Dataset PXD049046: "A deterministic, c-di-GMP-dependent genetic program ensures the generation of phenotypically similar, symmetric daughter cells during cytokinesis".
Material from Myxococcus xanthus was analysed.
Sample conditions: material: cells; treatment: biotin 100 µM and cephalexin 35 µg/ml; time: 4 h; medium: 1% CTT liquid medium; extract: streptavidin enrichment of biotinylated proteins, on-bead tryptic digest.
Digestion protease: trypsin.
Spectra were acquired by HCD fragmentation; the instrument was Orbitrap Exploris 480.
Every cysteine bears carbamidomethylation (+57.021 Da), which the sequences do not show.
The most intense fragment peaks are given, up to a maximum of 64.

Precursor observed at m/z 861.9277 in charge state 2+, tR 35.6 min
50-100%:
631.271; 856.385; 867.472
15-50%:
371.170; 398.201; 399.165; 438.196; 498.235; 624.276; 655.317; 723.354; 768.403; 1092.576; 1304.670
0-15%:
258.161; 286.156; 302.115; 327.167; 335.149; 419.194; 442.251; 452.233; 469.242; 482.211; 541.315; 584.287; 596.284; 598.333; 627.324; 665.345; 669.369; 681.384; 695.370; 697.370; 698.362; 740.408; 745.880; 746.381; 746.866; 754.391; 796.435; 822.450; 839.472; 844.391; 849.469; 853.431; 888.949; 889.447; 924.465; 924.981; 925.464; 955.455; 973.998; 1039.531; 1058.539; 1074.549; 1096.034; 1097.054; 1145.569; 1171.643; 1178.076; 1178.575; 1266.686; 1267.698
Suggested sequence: APTGAAWLVPQPDWVD
ID confidence: confident
Modified residues: none; Chemical formula: C81H115N19O23; Monoisotopic mass: 1721.8413 Da; Precursor mass error: -0.3 ppm; Backbone bonds with an ion: 8 of 15; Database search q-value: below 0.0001; Protein's organism: Myxococcus xanthus; Precursor neutral mass: 1721.841 Da; Order not fixed by the main ion series: A1-G4, P10-Q11, P12-D13, W14-D16
Annotated peaks:
258.161	int. WV-CO
286.156	int. WV
302.115	int. DW
327.167	b4
398.201	b5
399.165	int. PDW
419.194	y3
438.196	int. PQPD
469.242	b6
498.235	int. PDWV
584.287	int. PTGAAW
624.276	int. PQPDW
627.324	a7
631.271	y5
655.317	b7
740.408	a8
768.403	b8
839.472	a9
849.469	b9-H2O
856.385	y7
867.472	b9
955.455	y8
1092.576	b11
1171.643	b12-H2O
1304.670	b13